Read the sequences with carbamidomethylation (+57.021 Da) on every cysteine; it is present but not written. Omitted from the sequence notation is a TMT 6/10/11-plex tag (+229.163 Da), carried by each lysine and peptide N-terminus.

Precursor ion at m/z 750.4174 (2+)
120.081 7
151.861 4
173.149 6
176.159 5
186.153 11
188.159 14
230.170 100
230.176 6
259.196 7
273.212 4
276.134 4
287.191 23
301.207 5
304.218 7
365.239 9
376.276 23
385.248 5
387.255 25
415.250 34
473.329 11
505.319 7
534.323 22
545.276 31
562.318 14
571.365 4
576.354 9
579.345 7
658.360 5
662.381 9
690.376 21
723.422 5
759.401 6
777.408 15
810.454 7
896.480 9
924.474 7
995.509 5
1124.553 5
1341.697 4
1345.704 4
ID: GQFQSFAEK (0.99)
Modifications: only the fixed ones
Formula: C63[13C]8H108N14[15N]2O19
Calculated monoisotopic mass: 1498.8186 Da
Precursor mass error: +1.1 ppm
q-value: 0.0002
Source protein: Solute carrier family 35 member G2 (Slc35g2, Q5M7A3)
Protein positions: 88-96
Protein's organism: Rattus norvegicus
Neutral mass: 1498.820 Da
Assigned peaks: 376.276 is y1, 505.319 is y2, 576.354 is y3, 723.422 is y4, 810.454 is y5, 287.191 is b1, 415.250 is b2, 562.318 is b3, 690.376 is b4, 777.408 is b5, 924.474 is b6, 995.509 is b7, 1124.553 is b8, 759.401 is b5-H2O, 259.196 is a1, 387.255 is a2, 534.323 is a3, 662.381 is a4, 896.480 is a6, 276.134 is internal-QF, 120.081 is F immonium, 230.170 is intact tag

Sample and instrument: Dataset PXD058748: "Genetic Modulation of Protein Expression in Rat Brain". The sample was sourced from Rattus norvegicus. enzyme=trypsin. MS2 spectra: HCD, acquired on Orbitrap Fusion.